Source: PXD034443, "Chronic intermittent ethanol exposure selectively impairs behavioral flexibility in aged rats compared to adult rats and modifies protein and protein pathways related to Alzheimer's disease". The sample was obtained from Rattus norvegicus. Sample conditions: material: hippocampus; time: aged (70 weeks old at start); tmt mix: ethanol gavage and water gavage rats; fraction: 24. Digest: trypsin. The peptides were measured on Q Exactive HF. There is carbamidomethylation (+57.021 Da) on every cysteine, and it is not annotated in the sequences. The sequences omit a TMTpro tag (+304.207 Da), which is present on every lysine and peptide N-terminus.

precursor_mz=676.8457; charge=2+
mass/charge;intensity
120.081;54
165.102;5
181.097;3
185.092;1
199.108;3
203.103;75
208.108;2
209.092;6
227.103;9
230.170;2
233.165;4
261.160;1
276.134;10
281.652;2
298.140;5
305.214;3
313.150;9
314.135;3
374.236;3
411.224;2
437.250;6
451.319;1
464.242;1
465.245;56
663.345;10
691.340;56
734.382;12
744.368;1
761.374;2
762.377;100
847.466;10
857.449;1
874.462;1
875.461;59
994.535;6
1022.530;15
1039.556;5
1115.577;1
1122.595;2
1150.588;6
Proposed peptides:
  CPEALFQPS - 70%
  CPEAIFQPS - 30%
Matched peaks under the best match: 120.081 [immonium F], 185.092 [y2-H2O+], 199.108 [internal PE-CO], 203.103 [y2+], 209.092 [internal PE-H2O], 227.103 [internal PE], 233.165 [internal LF-CO], 261.160 [internal LF], 276.134 [internal FQ], 298.140 [internal PEA], 305.214 [tag ion], 313.150 [y3-H2O+], 314.135 [y3-NH3+], 411.224 [internal PEAL], 437.250 [a1+], 465.245 [b1+], 663.345 [a3+], 691.340 [b3+], 734.382 [a4+], 744.368 [b4-H2O+], 762.377 [b4+], 847.466 [a5+], 857.449 [b5-H2O+], 875.461 [b5+], 994.535 [a6+], 1022.530 [b6+], 1122.595 [a7+], 1150.588 [b7+]